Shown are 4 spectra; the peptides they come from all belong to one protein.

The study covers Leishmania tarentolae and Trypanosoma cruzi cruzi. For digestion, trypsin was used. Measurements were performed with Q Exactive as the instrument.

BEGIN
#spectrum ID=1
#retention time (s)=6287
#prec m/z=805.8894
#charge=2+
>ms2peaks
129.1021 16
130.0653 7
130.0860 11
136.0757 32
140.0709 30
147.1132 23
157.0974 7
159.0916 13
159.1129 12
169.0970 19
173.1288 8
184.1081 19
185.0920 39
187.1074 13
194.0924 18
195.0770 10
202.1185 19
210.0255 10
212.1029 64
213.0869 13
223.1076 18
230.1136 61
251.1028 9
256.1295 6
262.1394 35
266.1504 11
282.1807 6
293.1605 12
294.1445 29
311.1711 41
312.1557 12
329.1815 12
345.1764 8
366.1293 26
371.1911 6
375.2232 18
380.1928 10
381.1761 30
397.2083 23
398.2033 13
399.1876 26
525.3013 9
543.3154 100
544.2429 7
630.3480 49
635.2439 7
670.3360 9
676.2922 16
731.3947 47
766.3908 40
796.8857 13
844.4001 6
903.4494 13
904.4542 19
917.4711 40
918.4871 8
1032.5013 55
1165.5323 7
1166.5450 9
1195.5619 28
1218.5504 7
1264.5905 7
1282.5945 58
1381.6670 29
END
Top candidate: QTVSYDWTSPALDK
Confidence: near certain, 99%
Fragment matches:
y(1)-H2O: 129.1021
y(1)-NH3: 130.0860
Imm-Y: 136.0757
y(1): 147.1132
internal SP-CO: 157.0974
Imm-W: 159.0916
internal VS-CO: 159.1129
internal PA: 169.0970
internal SP: 185.0920
internal VS: 187.1074
a(2): 202.1185
b(2)-H2O: 212.1029
b(2)-NH3: 213.0869
internal SY-CO: 223.1076
b(2): 230.1136
internal SY: 251.1028
internal SPA: 256.1295
y(2): 262.1394
internal PAL: 282.1807
b(3)-H2O: 311.1711
b(3)-NH3: 312.1557
b(3): 329.1815
internal SYD: 366.1293
y(3): 375.2232
internal PALD: 397.2083
b(4)-H2O: 398.2033
b(4)-NH3: 399.1876
y(5)-H2O: 525.3013
y(5): 543.3154
y(6): 630.3480
b(6)-H2O: 676.2922
y(7): 731.3947
precursor-H2O++: 796.8857
y(8): 917.4711
y(9): 1032.5013
b(10): 1165.5323
b(10) 13C: 1166.5450
y(10): 1195.5619
b(11)-H2O: 1218.5504
y(11)-H2O: 1264.5905
y(11): 1282.5945
y(12): 1381.6670

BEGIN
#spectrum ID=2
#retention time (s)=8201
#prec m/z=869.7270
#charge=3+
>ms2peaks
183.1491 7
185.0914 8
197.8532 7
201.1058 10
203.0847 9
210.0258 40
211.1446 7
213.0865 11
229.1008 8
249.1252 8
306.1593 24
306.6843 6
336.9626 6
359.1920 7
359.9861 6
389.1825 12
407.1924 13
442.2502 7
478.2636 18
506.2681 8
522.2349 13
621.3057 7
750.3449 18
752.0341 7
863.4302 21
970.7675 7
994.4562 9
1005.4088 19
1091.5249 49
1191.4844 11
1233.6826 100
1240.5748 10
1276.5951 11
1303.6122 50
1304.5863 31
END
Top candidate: AM[Oxidation]AEERDWWLPDPMLEVTDMR
Confidence: very likely, 90%
Other possibilities: AMAEERDW[Oxidation]WLPDPMLEVTDMR, long shot, 5%
Same sequence; the site is what is uncertain.
Fragment matches (first sequence):
internal LP-CO: 183.1491
internal PD-CO: 185.0914
internal PM-CO: 201.1058
internal LP: 211.1446
internal PD: 213.0865
internal PM: 229.1008
y(2): 306.1593
y(4): 522.2349
y(5): 621.3057
y(6): 750.3449
y(7): 863.4302
b(8): 1005.4088
y(9): 1091.5249
b(9): 1191.4844
b(10)-CH4SO: 1240.5748
y(11): 1303.6122
b(10): 1304.5863

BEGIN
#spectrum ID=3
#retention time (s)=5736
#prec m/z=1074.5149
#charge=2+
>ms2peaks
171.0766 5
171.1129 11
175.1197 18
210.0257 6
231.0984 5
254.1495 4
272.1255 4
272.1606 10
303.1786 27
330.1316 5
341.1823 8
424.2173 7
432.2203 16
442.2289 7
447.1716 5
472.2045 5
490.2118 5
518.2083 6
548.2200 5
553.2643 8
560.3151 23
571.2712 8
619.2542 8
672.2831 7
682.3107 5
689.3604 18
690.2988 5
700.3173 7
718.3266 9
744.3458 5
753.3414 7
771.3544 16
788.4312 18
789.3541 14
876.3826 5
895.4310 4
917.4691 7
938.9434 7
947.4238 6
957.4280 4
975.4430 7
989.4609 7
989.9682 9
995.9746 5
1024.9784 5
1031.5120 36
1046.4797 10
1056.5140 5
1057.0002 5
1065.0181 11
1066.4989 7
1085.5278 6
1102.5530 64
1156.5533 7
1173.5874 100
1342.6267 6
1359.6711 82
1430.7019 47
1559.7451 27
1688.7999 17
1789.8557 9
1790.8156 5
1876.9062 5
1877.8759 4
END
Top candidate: VATSTEEAWAANEVEKEQR
Confidence: near certain, 99%
Fragment matches:
b(2): 171.1129
y(1): 175.1197
internal TE: 231.0984
b(3)-H2O: 254.1495
b(3): 272.1606
y(2): 303.1786
internal EEA: 330.1316
b(4)-H2O: 341.1823
y(3): 432.2203
b(5)-H2O: 442.2289
internal STEE: 447.1716
internal NEVE: 472.2045
y(4): 560.3151
b(6)-H2O: 571.2712
y(5): 689.3604
b(7)-H2O: 700.3173
b(7): 718.3266
b(8)-H2O: 771.3544
y(6): 788.4312
y(15)++: 895.4310
y(7): 917.4691
y(16)++: 938.9434
b(9)-H2O: 957.4280
b(9): 975.4430
y(17)++: 989.4609
y(17)++ 13C: 989.9682
y(18)++: 1024.9784
y(8): 1031.5120
b(10): 1046.4797
y(9)-NH3: 1085.5278
y(9): 1102.5530
y(10)-NH3: 1156.5533
y(10): 1173.5874
y(11): 1359.6711
y(12): 1430.7019
y(13): 1559.7451
y(14): 1688.7999

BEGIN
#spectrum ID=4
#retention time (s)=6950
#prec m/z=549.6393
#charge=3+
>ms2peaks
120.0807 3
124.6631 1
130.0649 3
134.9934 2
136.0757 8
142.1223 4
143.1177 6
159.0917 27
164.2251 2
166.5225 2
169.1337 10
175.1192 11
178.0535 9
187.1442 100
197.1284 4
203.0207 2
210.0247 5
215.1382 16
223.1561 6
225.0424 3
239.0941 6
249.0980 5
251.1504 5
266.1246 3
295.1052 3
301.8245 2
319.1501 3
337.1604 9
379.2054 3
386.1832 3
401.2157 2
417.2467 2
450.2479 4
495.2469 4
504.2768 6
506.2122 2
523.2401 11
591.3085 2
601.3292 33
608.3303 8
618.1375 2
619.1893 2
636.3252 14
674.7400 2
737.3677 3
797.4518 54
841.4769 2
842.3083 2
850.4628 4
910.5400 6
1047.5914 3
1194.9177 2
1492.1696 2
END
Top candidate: TLWAQHIPVPSLER
Confidence: near certain, 99%
Fragment matches:
Imm-W: 159.0917
y(1): 175.1192
a(2): 187.1442
b(2)-H2O: 197.1284
b(2): 215.1382
internal HI-CO: 223.1561
internal HI: 251.1504
internal QH: 266.1246
internal AQH: 337.1604
internal QHI: 379.2054
internal WAQ: 386.1832
b(3): 401.2157
y(3): 417.2467
internal AQHI: 450.2479
y(4): 504.2768
internal WAQH: 523.2401
y(5): 601.3292
b(6): 737.3677
y(7): 797.4518
b(7): 850.4628
y(8): 910.5400
y(9): 1047.5914

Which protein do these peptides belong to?
Uncharacterized protein (LtaPh_2209500, A0A640KGX4, Leishmania tarentolae).

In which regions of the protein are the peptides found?
TLWAQHIPVPSLER (54-67), VATSTEEAWAANEVEKEQR (339-357), QTVSYDWTSPALDK (655-668), AMAEERDWWLPDPMLEVTDMR (971-991).

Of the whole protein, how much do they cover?
68 out of 1214 residues (6%).